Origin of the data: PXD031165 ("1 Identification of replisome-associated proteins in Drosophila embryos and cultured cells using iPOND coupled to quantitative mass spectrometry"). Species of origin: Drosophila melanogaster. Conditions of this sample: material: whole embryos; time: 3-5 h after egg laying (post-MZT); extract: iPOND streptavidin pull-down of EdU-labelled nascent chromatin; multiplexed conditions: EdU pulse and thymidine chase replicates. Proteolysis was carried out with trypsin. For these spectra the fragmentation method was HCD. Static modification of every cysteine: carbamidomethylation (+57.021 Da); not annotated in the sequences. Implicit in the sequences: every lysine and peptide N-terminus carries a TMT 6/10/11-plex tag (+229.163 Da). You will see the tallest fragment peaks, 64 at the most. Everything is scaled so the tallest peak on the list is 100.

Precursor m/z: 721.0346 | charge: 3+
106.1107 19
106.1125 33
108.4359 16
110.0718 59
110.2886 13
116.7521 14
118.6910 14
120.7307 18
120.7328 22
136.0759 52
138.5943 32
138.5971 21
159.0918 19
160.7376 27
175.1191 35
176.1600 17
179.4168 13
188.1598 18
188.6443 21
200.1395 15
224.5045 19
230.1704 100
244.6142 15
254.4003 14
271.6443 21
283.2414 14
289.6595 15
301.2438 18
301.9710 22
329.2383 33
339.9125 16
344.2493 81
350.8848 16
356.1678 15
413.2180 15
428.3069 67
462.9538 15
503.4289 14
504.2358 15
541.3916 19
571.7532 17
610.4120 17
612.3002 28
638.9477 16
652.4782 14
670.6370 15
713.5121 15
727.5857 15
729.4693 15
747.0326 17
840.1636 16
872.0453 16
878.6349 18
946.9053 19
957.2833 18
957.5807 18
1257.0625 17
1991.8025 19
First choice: VVISTANLYEDDWHNR
Match probability: 0.90
Other possibilities: nothing close
Mods: only the fixed ones
Elemental formula: C93[13C]4H146N25[15N]O30
Monoisotopic mass: 2160.0803 Da
Precursor error: +0.8 ppm
Matched intensity: 35%
Bonds covered: 6 of 15
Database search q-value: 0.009
From protein: Tyrosyl-DNA phosphodiesterase 1 (Tdp1, Q9VQM4)
Organism: Drosophila melanogaster
Residues whose order the peaks leave open: S4-T5, A6-D12, W13-N15
Matched peaks:
m/z 110.07: imm. H
m/z 136.08: imm. Y
m/z 159.09: imm. W
m/z 175.12: y1+
m/z 230.17: whole tag
m/z 301.24: a1+
m/z 329.24: b1+
m/z 428.31: b2+
m/z 541.39: b3+
m/z 610.41: b4-H2O+
m/z 612.30: y4+
m/z 729.47: b5+